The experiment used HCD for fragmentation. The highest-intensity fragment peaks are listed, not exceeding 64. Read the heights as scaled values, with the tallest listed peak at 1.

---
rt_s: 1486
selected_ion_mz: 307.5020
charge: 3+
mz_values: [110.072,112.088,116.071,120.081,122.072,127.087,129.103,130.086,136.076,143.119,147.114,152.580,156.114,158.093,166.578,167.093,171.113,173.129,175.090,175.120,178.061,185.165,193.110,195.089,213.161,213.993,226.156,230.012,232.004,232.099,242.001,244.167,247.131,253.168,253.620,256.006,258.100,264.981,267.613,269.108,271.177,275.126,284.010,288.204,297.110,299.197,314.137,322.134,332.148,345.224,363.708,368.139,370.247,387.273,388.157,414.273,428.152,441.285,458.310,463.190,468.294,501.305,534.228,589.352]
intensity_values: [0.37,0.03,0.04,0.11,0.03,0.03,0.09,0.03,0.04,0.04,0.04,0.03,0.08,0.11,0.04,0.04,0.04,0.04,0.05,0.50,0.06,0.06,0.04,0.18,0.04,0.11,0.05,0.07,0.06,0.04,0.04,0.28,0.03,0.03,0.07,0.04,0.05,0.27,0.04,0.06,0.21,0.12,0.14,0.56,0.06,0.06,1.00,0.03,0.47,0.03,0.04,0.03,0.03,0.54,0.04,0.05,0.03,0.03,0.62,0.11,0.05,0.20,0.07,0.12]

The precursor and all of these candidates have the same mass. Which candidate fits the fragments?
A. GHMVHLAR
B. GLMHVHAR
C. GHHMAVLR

C, that is, GHHMAVLR. Compare the matched b and y ions: 3 for A, 2 for B and 12 for C.

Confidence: very high, 99%
Fragment assignments: immonium H = 110.07, immonium R-NH3 = 112.09, int. AV-CO = 143.12, y(1)-NH3 = 158.09, b(3)^2 = 166.58, a(2) = 167.09, int. AV = 171.11, y(1) = 175.12, int. VL-CO = 185.17, b(2) = 195.09, int. VL = 213.16, b(4)^2 = 232.10, int. HH-CO = 247.13, int. HM = 269.11, y(2)-NH3 = 271.18, int. HH = 275.13, y(2) = 288.20, b(3)-H2O = 314.14, b(3) = 332.15, y(6)^2 = 363.71, y(3)-NH3 = 370.25, y(3) = 387.27, y(4)-NH3 = 441.29, y(4) = 458.31, b(4) = 463.19, b(5) = 534.23, y(5) = 589.35